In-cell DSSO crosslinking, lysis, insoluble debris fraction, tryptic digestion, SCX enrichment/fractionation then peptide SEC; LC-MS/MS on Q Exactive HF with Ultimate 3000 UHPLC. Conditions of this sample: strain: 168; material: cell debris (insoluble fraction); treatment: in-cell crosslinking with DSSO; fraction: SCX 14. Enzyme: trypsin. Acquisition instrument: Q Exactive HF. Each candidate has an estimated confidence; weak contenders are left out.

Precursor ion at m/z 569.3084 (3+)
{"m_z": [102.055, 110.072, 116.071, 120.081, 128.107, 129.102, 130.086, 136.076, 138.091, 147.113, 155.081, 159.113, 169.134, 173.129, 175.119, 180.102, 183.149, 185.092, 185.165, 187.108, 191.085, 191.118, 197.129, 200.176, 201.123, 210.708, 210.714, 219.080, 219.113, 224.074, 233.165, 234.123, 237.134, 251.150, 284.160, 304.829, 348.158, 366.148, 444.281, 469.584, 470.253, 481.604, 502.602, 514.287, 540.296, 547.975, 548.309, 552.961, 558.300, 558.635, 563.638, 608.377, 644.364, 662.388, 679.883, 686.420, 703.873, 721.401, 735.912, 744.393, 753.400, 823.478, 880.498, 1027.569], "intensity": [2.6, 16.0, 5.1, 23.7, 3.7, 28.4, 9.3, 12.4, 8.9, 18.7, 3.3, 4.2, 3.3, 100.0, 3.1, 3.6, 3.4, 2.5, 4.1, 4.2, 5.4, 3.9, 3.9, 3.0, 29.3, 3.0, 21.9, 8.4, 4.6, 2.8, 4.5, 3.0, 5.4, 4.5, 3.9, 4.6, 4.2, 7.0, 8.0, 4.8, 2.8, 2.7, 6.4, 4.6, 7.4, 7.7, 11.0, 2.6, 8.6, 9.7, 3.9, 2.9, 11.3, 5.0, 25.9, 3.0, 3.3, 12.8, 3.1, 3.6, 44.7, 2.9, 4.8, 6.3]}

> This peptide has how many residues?
Its length is 15 residues.

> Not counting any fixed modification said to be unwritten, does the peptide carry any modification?
Yes, list oxidation on M3.

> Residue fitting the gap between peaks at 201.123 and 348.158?
Spacing 147.035 -> methionine (M) with oxidation, residue mass 147.035.

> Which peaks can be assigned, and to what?
y1 +K = 147.113, y4 +PSL = 444.281, y6 +NK = 686.420, y7 +H = 823.478, y8 +G = 880.498, y9 +F = 1027.569, y9++ = 514.287, y11++ +FI = 644.364, y12++ +A = 679.883, y13++ +M[Oxidation] = 753.400, y13+++ = 502.602, y14+++ +L = 540.296, b2 +SL = 201.123, b3 +M[Oxidation] = 348.158, y1-H2O = 129.102, y1-NH3 = 130.086, y13-CH4SO++ = 721.401, y13-H2O++ = 744.393, b3-CH4SO = 284.160, a2 = 173.129, precursor-CH4SO+++ = 547.975, precursor-NH3+++ = 563.638, int PS = 185.092, int M[Oxidation]A-CO = 191.085, int AF-CO = 191.118, int M[Oxidation]A = 219.080, int AF = 219.113, int M[Oxidation]AF = 366.148, H immonium = 110.072, F immonium = 120.081, precursor-CH4SO+++ isotope = 548.309

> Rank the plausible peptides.
SLM[Oxidation]AFIFGHNKPSLK, probability 99%